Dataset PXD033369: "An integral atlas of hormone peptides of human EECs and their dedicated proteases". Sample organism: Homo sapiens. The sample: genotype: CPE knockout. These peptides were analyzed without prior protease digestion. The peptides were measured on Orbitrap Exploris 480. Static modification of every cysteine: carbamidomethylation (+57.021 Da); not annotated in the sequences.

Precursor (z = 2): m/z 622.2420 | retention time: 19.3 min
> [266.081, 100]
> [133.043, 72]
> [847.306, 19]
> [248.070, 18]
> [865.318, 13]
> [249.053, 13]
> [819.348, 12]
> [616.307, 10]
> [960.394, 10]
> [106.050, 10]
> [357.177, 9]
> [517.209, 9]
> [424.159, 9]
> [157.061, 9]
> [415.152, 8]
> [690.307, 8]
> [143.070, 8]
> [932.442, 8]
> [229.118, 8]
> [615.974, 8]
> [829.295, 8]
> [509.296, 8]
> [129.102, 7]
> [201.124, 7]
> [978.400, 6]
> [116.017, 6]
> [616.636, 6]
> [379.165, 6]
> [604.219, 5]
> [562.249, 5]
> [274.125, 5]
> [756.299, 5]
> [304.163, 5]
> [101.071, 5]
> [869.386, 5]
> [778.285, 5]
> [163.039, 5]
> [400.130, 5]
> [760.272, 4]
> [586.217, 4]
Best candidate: VEQCCTSICS, near certain
PTMs: only the fixed ones
Calculated monoisotopic mass: 1242.4679 Da
Intensity explained: 65%
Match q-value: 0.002
Protein: Insulin (INS, P01308)
Stretches of unproven order: V1-E2, C5-T6
Labelled peaks:
Imm-Q	101.071
y1	106.050
Imm-C(cam)	133.043
a2	201.124
b2	229.118
y2-H2O	248.070
y2	266.081
int. IC	274.125
b3	357.177
y3	379.165
b4	517.209
b6-H2O	760.272
b6	778.285
b7-H2O	847.306
b7	865.318
b8-H2O	960.394
b8	978.400